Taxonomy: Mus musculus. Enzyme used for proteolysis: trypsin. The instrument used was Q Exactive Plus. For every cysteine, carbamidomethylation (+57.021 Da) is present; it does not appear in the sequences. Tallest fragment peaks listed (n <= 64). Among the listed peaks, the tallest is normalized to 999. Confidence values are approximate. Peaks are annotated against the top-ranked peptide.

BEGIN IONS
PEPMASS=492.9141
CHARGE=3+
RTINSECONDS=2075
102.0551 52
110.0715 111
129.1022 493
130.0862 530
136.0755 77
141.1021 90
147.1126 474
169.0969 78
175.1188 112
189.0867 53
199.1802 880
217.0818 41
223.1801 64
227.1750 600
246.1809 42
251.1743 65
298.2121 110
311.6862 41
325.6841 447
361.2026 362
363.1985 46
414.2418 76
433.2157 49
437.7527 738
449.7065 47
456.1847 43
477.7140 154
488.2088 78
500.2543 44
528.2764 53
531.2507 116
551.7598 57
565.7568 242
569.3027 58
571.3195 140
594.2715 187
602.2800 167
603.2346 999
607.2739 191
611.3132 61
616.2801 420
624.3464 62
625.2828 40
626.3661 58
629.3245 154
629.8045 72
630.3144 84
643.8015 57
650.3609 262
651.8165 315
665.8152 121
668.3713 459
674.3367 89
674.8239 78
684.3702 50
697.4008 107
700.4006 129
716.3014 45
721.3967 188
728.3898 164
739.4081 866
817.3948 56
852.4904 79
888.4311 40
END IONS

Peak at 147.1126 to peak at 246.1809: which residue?
Spacing 99.0683 -> valine (V), residue mass 99.0684.

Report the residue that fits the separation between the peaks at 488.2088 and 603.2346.
Observed 115.0258, residue mass 115.0269, matched to aspartate (D).

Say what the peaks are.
[(147.1126, "y1+"), (246.1809, "y2+"), (437.7527, "y7++"), (217.0818, "b2+"), (488.2088, "b4+"), (603.2346, "b5+"), (565.7568, "b9++"), (616.2801, "b10++"), (665.8152, "b11++"), (129.1022, "y1-H2O+"), (130.0862, "y1-NH3+"), (607.2739, "b10-H2O++"), (189.0867, "a2+"), (528.2764, "internal-LREE"), (102.0551, "E immonium")]

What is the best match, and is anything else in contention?
SERDDLREETVK
Confidence: 99%

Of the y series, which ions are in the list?
y1, y2 and y7.

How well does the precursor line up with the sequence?
Taking 492.9145 as the calculated m/z, the error equals -0.8 ppm.

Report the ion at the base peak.
m/z 603.2346 corresponds to b5+, i.e. the first 5 residues (SERDD), charge 1+.

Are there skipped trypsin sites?
Total missed: 2 (after R3 and R7).